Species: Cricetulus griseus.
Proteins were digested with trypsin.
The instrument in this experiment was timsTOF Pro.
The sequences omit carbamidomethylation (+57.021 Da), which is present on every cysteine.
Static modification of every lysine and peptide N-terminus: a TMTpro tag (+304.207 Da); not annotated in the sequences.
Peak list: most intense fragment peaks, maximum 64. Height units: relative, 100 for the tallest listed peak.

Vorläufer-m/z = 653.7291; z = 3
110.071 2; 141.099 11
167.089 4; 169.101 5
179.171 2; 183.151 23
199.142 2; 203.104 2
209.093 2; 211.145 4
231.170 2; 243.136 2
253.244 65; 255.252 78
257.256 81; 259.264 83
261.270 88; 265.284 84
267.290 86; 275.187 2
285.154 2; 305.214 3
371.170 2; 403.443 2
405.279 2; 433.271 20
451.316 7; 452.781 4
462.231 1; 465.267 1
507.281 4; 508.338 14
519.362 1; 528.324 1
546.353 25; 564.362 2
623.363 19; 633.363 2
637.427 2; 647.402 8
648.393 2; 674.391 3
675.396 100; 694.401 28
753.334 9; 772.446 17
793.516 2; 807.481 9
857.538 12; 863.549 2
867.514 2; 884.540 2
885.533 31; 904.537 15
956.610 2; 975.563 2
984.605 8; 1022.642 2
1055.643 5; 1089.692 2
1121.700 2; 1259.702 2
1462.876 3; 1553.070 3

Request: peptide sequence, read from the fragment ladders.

The 3+ precursor at m/z 653.7291 corresponds to a neutral mass of 1958.165 Da.

The y ions, taken from the C-terminus, build up from water plus a proton (19.018):
y1 451.316: +432.298 = K(+304.21)
y2 508.338: +57.022 = G
y3 623.363: +115.025 = D
y4 694.401: +71.038 = A
y5 807.481: +113.080 = L/I
y6 904.537: +97.056 = P
y7 975.563: +71.026 = A
Intact peptide (MH+) less the final y ion: 983.61 = an open gap

b ladder from the N-terminus, baseline proton = 1.007:
b1 433.271: +432.264 = Q with the terminal +304.21
b2 546.353: +113.082 = L/I
b3 675.396: +129.043 = E
b4 772.446: +97.050 = P
b5 885.533: +113.087 = L/I
b6 984.605: +99.072 = V
b7 1055.643: +71.038 = A

Spectrum assigned to QLEPLVAPLADGK (calc. 1958.170 Da). The steps do not tell L from I, so the letters chosen there are not shown by the ladders.

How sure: confident
Assignments: 451.316: y1 +K | 508.338: y2 +G | 623.363: y3 +D | 694.401: y4 +A | 807.481: y5 +L | 904.537: y6 +P | 975.563: y7 +A | 433.271: b1 +Q | 546.353: b2 +L | 675.396: b3 +E | 772.446: b4 +P | 885.533: b5 +L | 984.605: b6 +V | 1055.643: b7 +A | 867.514: b5-H2O | 405.279: a1 | 647.402: a3 | 857.538: a5 | 956.610: a6 | 305.214: tag ion